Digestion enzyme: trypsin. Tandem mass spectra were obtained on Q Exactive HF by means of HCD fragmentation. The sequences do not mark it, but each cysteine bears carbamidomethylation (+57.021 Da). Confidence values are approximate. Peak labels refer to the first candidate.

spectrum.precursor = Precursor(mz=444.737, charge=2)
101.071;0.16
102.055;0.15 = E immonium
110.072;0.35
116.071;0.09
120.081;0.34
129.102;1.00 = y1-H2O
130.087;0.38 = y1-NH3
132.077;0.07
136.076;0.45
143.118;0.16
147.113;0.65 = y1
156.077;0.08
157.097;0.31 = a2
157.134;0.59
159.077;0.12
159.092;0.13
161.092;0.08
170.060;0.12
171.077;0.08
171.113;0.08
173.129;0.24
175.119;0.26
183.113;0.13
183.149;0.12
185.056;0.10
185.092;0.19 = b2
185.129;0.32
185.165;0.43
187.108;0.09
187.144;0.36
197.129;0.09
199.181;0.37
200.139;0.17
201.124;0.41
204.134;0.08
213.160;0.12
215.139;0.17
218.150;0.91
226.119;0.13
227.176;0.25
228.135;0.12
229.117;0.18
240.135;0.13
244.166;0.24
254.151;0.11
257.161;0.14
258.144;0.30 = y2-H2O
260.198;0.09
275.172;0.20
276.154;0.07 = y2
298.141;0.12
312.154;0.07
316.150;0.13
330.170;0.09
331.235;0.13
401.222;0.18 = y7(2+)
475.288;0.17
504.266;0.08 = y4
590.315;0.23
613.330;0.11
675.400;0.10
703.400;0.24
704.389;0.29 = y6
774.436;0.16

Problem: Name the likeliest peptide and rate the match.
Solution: SPSIDIEK
Conf.: confident, 98%